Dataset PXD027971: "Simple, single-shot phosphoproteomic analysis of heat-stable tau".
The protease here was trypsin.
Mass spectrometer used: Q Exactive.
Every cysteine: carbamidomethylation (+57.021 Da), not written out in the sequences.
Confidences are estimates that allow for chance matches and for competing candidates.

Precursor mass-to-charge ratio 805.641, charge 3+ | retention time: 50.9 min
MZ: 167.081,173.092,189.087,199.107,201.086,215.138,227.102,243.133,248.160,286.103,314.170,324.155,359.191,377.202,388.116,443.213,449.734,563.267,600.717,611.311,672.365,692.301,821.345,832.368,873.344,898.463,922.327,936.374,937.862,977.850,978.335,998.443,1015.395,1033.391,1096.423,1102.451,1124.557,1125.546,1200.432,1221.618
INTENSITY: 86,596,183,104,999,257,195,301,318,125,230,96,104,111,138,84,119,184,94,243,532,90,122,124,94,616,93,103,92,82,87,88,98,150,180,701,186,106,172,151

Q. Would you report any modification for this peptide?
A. Reportable modification: yes; oxidation on M6 and phosphorylation on S12.

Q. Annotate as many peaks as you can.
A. 173.09 is a2 | 201.09 is b2 | 215.14 is internal-EL-CO | 243.13 is internal-EL | 248.16 is y2 | 314.17 is b3 | 359.19 is y3-H2O | 377.20 is y3 | 443.21 is b4 | 563.27 is y5 | 600.72 is y10++ | 692.30 is y6 | 821.35 is y7 | 873.34 is y15-H3PO4++ | 922.33 is y15++ | 936.37 is y8 | 937.86 is y16-H3PO4++ | 977.85 is y16-H2O++ | 978.34 is y16-NH3++ | 1102.45 is y10-H3PO4 | 1200.43 is y10

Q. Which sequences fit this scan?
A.
#1 AELEEM[Oxidation]EETHPS[Phospho]DEEGEETK	high, 99%

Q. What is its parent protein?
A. Microtubule-associated protein 1A (Map1a, P34926, Rattus norvegicus), residues 655 to 674; the same sequence is also encoded elsewhere (other genes: 2).

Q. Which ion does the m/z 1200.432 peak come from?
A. m/z 1200.432 = y10; the last 10 residues (PSDEEGEETK), charge 1+.

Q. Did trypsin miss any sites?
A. Missed sites: 0.

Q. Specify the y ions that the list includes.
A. y2, y3, y5, y6, y7, y8, y10 and y15.